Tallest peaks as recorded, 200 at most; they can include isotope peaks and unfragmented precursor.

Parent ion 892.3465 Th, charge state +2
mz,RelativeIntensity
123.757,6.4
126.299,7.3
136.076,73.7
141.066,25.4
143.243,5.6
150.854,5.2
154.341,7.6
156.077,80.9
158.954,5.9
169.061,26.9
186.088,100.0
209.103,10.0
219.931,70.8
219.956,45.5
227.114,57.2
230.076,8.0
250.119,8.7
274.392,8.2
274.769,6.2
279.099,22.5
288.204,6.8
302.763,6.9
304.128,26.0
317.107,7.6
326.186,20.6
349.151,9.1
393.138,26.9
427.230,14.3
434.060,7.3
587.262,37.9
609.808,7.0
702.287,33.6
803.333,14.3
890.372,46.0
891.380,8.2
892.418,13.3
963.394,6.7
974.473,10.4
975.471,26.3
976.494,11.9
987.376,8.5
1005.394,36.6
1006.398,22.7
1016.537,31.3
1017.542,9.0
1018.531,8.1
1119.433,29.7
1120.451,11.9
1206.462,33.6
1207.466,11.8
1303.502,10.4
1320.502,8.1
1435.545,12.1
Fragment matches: 156.077 (y1), 227.114 (y2), 326.186 (y3), 427.230 (y4), 587.262 (y5), 702.287 (y6), 803.333 (y7), 890.372 (y8), 1005.394 (y9), 1119.433 (y10), 1206.462 (y11), 1320.502 (y12), 1435.545 (y13), 186.088 (b2), 349.151 (b3), 209.103 (y2-H2O), 987.376 (y9-H2O), 1303.502 (y12-NH3), 169.061 (b2-NH3), 230.076 (int DN), 279.099 (int YD), 317.107 (int DNS), 393.138 (int NYD), 136.076 (imm. Y), 891.380 (y8 isotope), 1006.398 (y9 isotope), 1207.466 (y11 isotope)
Assignment: ANYDNSNDSTDC[+57.0215]TVAH (prob. 0.99)
Theoretical neutral mass: 1782.6751 Da
Precursor mass error: +1.9 ppm
Bond coverage: 14 of 15
Measured neutral mass: 1782.678 Da

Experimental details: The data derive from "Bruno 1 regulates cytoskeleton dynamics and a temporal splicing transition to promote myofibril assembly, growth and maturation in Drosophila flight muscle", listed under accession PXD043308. Sample species: Drosophila melanogaster. The sample: material: flight muscle. The digest was prepared with trypsin. Run on Q Exactive HF, fragmented with HCD.